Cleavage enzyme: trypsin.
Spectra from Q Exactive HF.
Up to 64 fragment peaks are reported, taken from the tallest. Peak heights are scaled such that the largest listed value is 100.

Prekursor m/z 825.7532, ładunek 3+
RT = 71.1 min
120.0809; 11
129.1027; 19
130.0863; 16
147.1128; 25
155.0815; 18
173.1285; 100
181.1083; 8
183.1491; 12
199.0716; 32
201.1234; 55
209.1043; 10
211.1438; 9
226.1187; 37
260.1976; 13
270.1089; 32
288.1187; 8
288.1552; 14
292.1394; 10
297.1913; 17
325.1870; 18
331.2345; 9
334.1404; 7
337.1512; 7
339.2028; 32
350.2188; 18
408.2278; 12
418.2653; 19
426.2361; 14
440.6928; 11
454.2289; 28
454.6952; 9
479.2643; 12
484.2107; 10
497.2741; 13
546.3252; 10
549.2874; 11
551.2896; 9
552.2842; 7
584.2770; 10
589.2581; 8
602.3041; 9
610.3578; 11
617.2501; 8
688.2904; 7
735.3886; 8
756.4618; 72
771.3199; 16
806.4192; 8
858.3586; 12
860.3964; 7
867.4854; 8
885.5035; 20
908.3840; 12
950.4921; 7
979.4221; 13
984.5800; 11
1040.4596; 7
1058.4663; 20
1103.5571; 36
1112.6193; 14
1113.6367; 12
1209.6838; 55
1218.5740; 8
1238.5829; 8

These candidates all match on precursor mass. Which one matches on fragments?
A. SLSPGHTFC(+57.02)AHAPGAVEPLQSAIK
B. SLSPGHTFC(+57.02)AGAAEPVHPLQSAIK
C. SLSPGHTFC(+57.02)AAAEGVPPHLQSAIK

A fits best. Matches (b and y ions) = 13 for A, 10 for B and 8 for C.

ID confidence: confident, 99%
Peak annotations: 120.0809: imm. F; 129.1027: y1-H2O; 130.0863: y1-NH3; 147.1128: y1; 155.0815: internal PG; 173.1285: a2; 181.1083: internal AH-CO; 183.1491: internal PL-CO; 201.1234: b2; 209.1043: internal AH; 211.1438: internal PL; 226.1187: internal APG; 260.1976: y2; 288.1552: b3; 292.1394: internal PGH; 325.1870: internal PGAV; 331.2345: y3; 339.2028: internal PLQ; 418.2653: y4; 426.2361: internal PLQS; 454.2289: internal PGAVE; 497.2741: internal PLQSA; 546.3252: y5; 589.2581: b11-H2O²⁺; 610.3578: internal PLQSAI; 756.4618: y7; 860.3964: b17²⁺; 867.4854: y8-H2O; 885.5035: y8; 984.5800: y9; 1040.4596: b10-H2O; 1058.4663: b10; 1209.6838: y12